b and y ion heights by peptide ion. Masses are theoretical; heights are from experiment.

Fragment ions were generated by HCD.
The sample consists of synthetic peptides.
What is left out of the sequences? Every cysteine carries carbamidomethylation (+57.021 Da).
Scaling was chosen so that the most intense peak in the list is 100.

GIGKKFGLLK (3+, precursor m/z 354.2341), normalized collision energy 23
m/z:147.113 | RelativeIntensity:9 | annotation:y1
m/z:171.113 | RelativeIntensity:6 | annotation:b2
m/z:260.197 | RelativeIntensity:4 | annotation:y2
m/z:289.189 | RelativeIntensity:1 | annotation:y5++
m/z:353.237 | RelativeIntensity:2 | annotation:y6++
m/z:417.284 | RelativeIntensity:2 | annotation:y7++
m/z:430.302 | RelativeIntensity:6 | annotation:y4
m/z:445.795 | RelativeIntensity:100 | annotation:y8++
m/z:502.337 | RelativeIntensity:1 | annotation:y9++
m/z:577.371 | RelativeIntensity:8 | annotation:y5
m/z:631.393 | RelativeIntensity:4 | annotation:b6
m/z:705.466 | RelativeIntensity:13 | annotation:y6

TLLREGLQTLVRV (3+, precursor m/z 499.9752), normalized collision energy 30
m/z:118.086 | RelativeIntensity:3 | annotation:y1
m/z:215.139 | RelativeIntensity:19 | annotation:b2
m/z:243.674 | RelativeIntensity:2 | annotation:y4++
m/z:274.187 | RelativeIntensity:6 | annotation:y2
m/z:335.698 | RelativeIntensity:1 | annotation:b6++
m/z:373.256 | RelativeIntensity:17 | annotation:y3
m/z:456.269 | RelativeIntensity:2 | annotation:b8++
m/z:484.324 | RelativeIntensity:2 | annotation:b4
m/z:486.340 | RelativeIntensity:17 | annotation:y4
m/z:506.793 | RelativeIntensity:1 | annotation:b9++
m/z:585.851 | RelativeIntensity:8 | annotation:y10++
m/z:587.388 | RelativeIntensity:43 | annotation:y5
m/z:613.367 | RelativeIntensity:1 | annotation:b5
m/z:642.393 | RelativeIntensity:100 | annotation:y11++
m/z:670.388 | RelativeIntensity:12 | annotation:b6
m/z:690.920 | RelativeIntensity:3 | annotation:b12++
m/z:698.935 | RelativeIntensity:10 | annotation:y12++
m/z:715.446 | RelativeIntensity:11 | annotation:y6
m/z:783.472 | RelativeIntensity:19 | annotation:b7
m/z:885.552 | RelativeIntensity:2 | annotation:y8
m/z:911.531 | RelativeIntensity:5 | annotation:b8
m/z:1012.579 | RelativeIntensity:2 | annotation:b9
m/z:1014.594 | RelativeIntensity:1 | annotation:y9

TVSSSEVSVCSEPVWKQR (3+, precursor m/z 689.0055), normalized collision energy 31
m/z:175.119 | RelativeIntensity:10 | annotation:y1
m/z:201.123 | RelativeIntensity:55 | annotation:b2
m/z:288.155 | RelativeIntensity:7 | annotation:b3
m/z:303.178 | RelativeIntensity:10 | annotation:y2
m/z:407.240 | RelativeIntensity:8 | annotation:y6++
m/z:431.272 | RelativeIntensity:14 | annotation:y3
m/z:462.219 | RelativeIntensity:9 | annotation:b5
m/z:595.293 | RelativeIntensity:17 | annotation:y9++
m/z:617.352 | RelativeIntensity:18 | annotation:y4
m/z:644.827 | RelativeIntensity:8 | annotation:y10++
m/z:688.343 | RelativeIntensity:24 | annotation:y11++
m/z:716.420 | RelativeIntensity:3 | annotation:y5
m/z:737.877 | RelativeIntensity:19 | annotation:y12++
m/z:802.398 | RelativeIntensity:7 | annotation:y13++
m/z:813.473 | RelativeIntensity:57 | annotation:y6
m/z:845.914 | RelativeIntensity:16 | annotation:y14++
m/z:889.431 | RelativeIntensity:15 | annotation:y15++
m/z:932.947 | RelativeIntensity:100 | annotation:y16++
m/z:942.516 | RelativeIntensity:8 | annotation:y7
m/z:1029.548 | RelativeIntensity:24 | annotation:y8
m/z:1189.578 | RelativeIntensity:49 | annotation:y9
m/z:1288.647 | RelativeIntensity:14 | annotation:y10
m/z:1375.679 | RelativeIntensity:32 | annotation:y11
m/z:1474.747 | RelativeIntensity:6 | annotation:y12

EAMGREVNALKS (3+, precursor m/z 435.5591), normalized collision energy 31
m/z:106.050 | RelativeIntensity:24 | annotation:y1
m/z:201.087 | RelativeIntensity:15 | annotation:b2
m/z:209.637 | RelativeIntensity:3 | annotation:y4++
m/z:234.145 | RelativeIntensity:100 | annotation:y2
m/z:347.229 | RelativeIntensity:24 | annotation:y3
m/z:418.266 | RelativeIntensity:31 | annotation:y4
m/z:458.764 | RelativeIntensity:6 | annotation:y8++
m/z:487.275 | RelativeIntensity:99 | annotation:y9++
m/z:532.309 | RelativeIntensity:49 | annotation:y5
m/z:552.795 | RelativeIntensity:41 | annotation:y10++
m/z:588.314 | RelativeIntensity:7 | annotation:y11++
m/z:600.314 | RelativeIntensity:3 | annotation:b11++
m/z:631.377 | RelativeIntensity:3 | annotation:y6
m/z:773.361 | RelativeIntensity:4 | annotation:b7

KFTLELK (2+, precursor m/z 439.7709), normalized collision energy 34
m/z:147.113 | RelativeIntensity:68 | annotation:y1
m/z:260.197 | RelativeIntensity:94 | annotation:y2
m/z:276.171 | RelativeIntensity:11 | annotation:b2
m/z:377.218 | RelativeIntensity:6 | annotation:b3
m/z:389.239 | RelativeIntensity:23 | annotation:y3
m/z:490.302 | RelativeIntensity:8 | annotation:b4
m/z:502.324 | RelativeIntensity:25 | annotation:y4
m/z:603.371 | RelativeIntensity:79 | annotation:y5
m/z:619.345 | RelativeIntensity:19 | annotation:b5
m/z:732.429 | RelativeIntensity:13 | annotation:b6
m/z:750.440 | RelativeIntensity:100 | annotation:y6

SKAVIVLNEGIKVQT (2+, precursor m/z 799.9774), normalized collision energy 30
m/z:120.066 | RelativeIntensity:7 | annotation:y1
m/z:216.134 | RelativeIntensity:100 | annotation:b2
m/z:248.124 | RelativeIntensity:39 | annotation:y2
m/z:287.171 | RelativeIntensity:60 | annotation:b3
m/z:347.193 | RelativeIntensity:14 | annotation:y3
m/z:386.240 | RelativeIntensity:98 | annotation:b4
m/z:475.287 | RelativeIntensity:77 | annotation:y4
m/z:499.324 | RelativeIntensity:90 | annotation:b5
m/z:588.372 | RelativeIntensity:9 | annotation:y5
m/z:598.392 | RelativeIntensity:62 | annotation:b6
m/z:626.885 | RelativeIntensity:5 | annotation:b12++
m/z:645.393 | RelativeIntensity:32 | annotation:y6
m/z:676.419 | RelativeIntensity:21 | annotation:b13++
m/z:711.476 | RelativeIntensity:32 | annotation:b7
m/z:740.448 | RelativeIntensity:25 | annotation:b14++
m/z:774.436 | RelativeIntensity:15 | annotation:y7
m/z:825.519 | RelativeIntensity:11 | annotation:b8
m/z:888.479 | RelativeIntensity:46 | annotation:y8
m/z:954.562 | RelativeIntensity:16 | annotation:b9
m/z:1001.563 | RelativeIntensity:63 | annotation:y9
m/z:1011.583 | RelativeIntensity:15 | annotation:b10
m/z:1100.631 | RelativeIntensity:67 | annotation:y10
m/z:1124.667 | RelativeIntensity:34 | annotation:b11
m/z:1213.715 | RelativeIntensity:56 | annotation:y11
m/z:1252.762 | RelativeIntensity:10 | annotation:b12
m/z:1312.783 | RelativeIntensity:19 | annotation:y12
m/z:1351.831 | RelativeIntensity:22 | annotation:b13
m/z:1383.821 | RelativeIntensity:27 | annotation:y13

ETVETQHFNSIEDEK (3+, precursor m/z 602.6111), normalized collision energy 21
m/z:231.098 | RelativeIntensity:7 | annotation:b2
m/z:276.155 | RelativeIntensity:9 | annotation:y2
m/z:330.166 | RelativeIntensity:3 | annotation:b3
m/z:391.182 | RelativeIntensity:2 | annotation:y3
m/z:520.225 | RelativeIntensity:14 | annotation:y4
m/z:559.759 | RelativeIntensity:13 | annotation:y9++
m/z:560.256 | RelativeIntensity:6 | annotation:b5
m/z:623.789 | RelativeIntensity:20 | annotation:y10++
m/z:633.309 | RelativeIntensity:4 | annotation:y5
m/z:674.312 | RelativeIntensity:100 | annotation:y11++
m/z:720.341 | RelativeIntensity:9 | annotation:y6
m/z:738.834 | RelativeIntensity:86 | annotation:y12++
m/z:788.368 | RelativeIntensity:41 | annotation:y13++
m/z:834.384 | RelativeIntensity:4 | annotation:y7
m/z:838.892 | RelativeIntensity:4 | annotation:y14++
m/z:981.452 | RelativeIntensity:1 | annotation:y8

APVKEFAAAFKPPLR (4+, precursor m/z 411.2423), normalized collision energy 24
m/z:169.097 | RelativeIntensity:7 | annotation:b2
m/z:175.119 | RelativeIntensity:3 | annotation:y1
m/z:241.658 | RelativeIntensity:38 | annotation:y4++
m/z:300.520 | RelativeIntensity:3 | annotation:y8+++
m/z:305.705 | RelativeIntensity:4 | annotation:y5++
m/z:324.199 | RelativeIntensity:1 | annotation:y9+++
m/z:336.689 | RelativeIntensity:5 | annotation:b6++
m/z:372.208 | RelativeIntensity:10 | annotation:b7++
m/z:373.222 | RelativeIntensity:1 | annotation:y10+++
m/z:379.240 | RelativeIntensity:7 | annotation:y6++
m/z:385.256 | RelativeIntensity:18 | annotation:y3
m/z:407.727 | RelativeIntensity:7 | annotation:b8++
m/z:414.758 | RelativeIntensity:22 | annotation:y7++
m/z:443.245 | RelativeIntensity:1 | annotation:b9++
m/z:450.277 | RelativeIntensity:48 | annotation:y8++
m/z:458.935 | RelativeIntensity:11 | annotation:y12+++
m/z:482.309 | RelativeIntensity:69 | annotation:y4
m/z:485.795 | RelativeIntensity:16 | annotation:y9++
m/z:491.957 | RelativeIntensity:38 | annotation:y13+++
m/z:524.308 | RelativeIntensity:100 | annotation:y14+++
m/z:525.303 | RelativeIntensity:5 | annotation:b5
m/z:559.329 | RelativeIntensity:5 | annotation:y10++
m/z:610.404 | RelativeIntensity:5 | annotation:y5
m/z:623.851 | RelativeIntensity:18 | annotation:y11++
m/z:672.372 | RelativeIntensity:7 | annotation:b6
m/z:687.898 | RelativeIntensity:18 | annotation:y12++
m/z:737.432 | RelativeIntensity:3 | annotation:y13++
m/z:743.409 | RelativeIntensity:7 | annotation:b7
m/z:757.472 | RelativeIntensity:3 | annotation:y6
m/z:814.446 | RelativeIntensity:5 | annotation:b8
m/z:885.483 | RelativeIntensity:4 | annotation:b9
m/z:1032.551 | RelativeIntensity:1 | annotation:b10

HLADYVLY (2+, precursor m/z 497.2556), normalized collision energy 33
m/z:182.081 | RelativeIntensity:87 | annotation:y1
m/z:251.150 | RelativeIntensity:40 | annotation:b2
m/z:295.165 | RelativeIntensity:32 | annotation:y2
m/z:322.187 | RelativeIntensity:8 | annotation:b3
m/z:350.177 | RelativeIntensity:3 | annotation:b6++
m/z:437.214 | RelativeIntensity:34 | annotation:b4
m/z:600.278 | RelativeIntensity:100 | annotation:b5
m/z:699.346 | RelativeIntensity:97 | annotation:b6
m/z:812.430 | RelativeIntensity:14 | annotation:b7

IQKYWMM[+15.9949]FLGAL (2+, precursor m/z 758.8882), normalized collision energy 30
m/z:132.102 | RelativeIntensity:68 | annotation:y1
m/z:203.139 | RelativeIntensity:45 | annotation:y2
m/z:242.150 | RelativeIntensity:100 | annotation:b2
m/z:260.160 | RelativeIntensity:28 | annotation:y3
m/z:370.245 | RelativeIntensity:9 | annotation:b3
m/z:373.245 | RelativeIntensity:20 | annotation:y4
m/z:499.235 | RelativeIntensity:24 | annotation:b7++
m/z:533.308 | RelativeIntensity:23 | annotation:b4
m/z:572.770 | RelativeIntensity:26 | annotation:b8++
m/z:657.822 | RelativeIntensity:12 | annotation:b10++
m/z:850.428 | RelativeIntensity:12 | annotation:b6
m/z:997.463 | RelativeIntensity:27 | annotation:b7
m/z:1144.532 | RelativeIntensity:34 | annotation:b8
m/z:1257.616 | RelativeIntensity:15 | annotation:b9
m/z:1275.626 | RelativeIntensity:13 | annotation:y10

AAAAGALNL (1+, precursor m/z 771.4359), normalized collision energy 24
m/z:132.102 | RelativeIntensity:4 | annotation:y1
m/z:342.177 | RelativeIntensity:19 | annotation:b5
m/z:359.229 | RelativeIntensity:9 | annotation:y3
m/z:413.214 | RelativeIntensity:63 | annotation:b6
m/z:487.287 | RelativeIntensity:17 | annotation:y5
m/z:526.298 | RelativeIntensity:100 | annotation:b7
m/z:558.325 | RelativeIntensity:27 | annotation:y6
m/z:629.362 | RelativeIntensity:22 | annotation:y7
m/z:640.341 | RelativeIntensity:51 | annotation:b8

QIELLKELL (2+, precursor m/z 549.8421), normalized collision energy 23
m/z:132.102 | RelativeIntensity:68 | annotation:y1
m/z:242.150 | RelativeIntensity:56 | annotation:b2
m/z:245.186 | RelativeIntensity:41 | annotation:y2
m/z:484.295 | RelativeIntensity:37 | annotation:b8++
m/z:502.324 | RelativeIntensity:88 | annotation:y4
m/z:615.408 | RelativeIntensity:80 | annotation:y5
m/z:728.492 | RelativeIntensity:39 | annotation:y6
m/z:854.498 | RelativeIntensity:37 | annotation:b7
m/z:857.534 | RelativeIntensity:100 | annotation:y7
m/z:967.582 | RelativeIntensity:22 | annotation:b8